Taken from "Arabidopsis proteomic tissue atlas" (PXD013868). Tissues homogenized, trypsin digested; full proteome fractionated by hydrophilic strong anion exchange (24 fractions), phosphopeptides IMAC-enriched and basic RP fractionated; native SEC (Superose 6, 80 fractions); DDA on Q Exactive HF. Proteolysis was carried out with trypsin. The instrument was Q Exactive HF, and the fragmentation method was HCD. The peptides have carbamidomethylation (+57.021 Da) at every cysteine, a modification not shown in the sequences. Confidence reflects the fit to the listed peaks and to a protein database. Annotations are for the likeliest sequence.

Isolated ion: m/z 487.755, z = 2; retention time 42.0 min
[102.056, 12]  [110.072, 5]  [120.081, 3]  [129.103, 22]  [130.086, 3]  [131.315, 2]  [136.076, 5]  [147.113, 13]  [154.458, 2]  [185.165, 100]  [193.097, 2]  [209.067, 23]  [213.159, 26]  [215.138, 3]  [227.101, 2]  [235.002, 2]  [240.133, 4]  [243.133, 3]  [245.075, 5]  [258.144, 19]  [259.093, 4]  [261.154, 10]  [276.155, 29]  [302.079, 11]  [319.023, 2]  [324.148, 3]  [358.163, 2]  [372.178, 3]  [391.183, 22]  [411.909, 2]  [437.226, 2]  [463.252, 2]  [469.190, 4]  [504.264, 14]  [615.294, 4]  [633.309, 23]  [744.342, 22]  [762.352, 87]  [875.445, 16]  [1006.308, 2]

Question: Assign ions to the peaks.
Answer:
* 102.06 = imm(E)
* 129.10 = y1-H2O
* 130.09 = y1-NH3
* 147.11 = y1
* 185.17 = a2
* 213.16 = b2
* 215.14 = int(IE-CO)
* 243.13 = int(IE)
* 245.08 = int(DE)
* 258.14 = y2-H2O
* 259.09 = int(EE)
* 276.16 = y2
* 358.16 = int(ELD)
* 372.18 = int(IEE)
* 391.18 = y3
* 504.26 = y4
* 615.29 = y5-H2O
* 633.31 = y5
* 744.34 = y6-H2O
* 762.35 = y6
* 875.45 = y7

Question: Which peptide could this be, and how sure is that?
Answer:
#1 VIEELDEK [99%]

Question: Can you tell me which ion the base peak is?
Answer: Peak at m/z 185.165, assigned a2: the first 2 residues (VI), charge 1+, minus CO.

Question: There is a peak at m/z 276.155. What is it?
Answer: The signal at m/z 276.155 corresponds to y2, namely the last 2 residues (EK), charge 1+.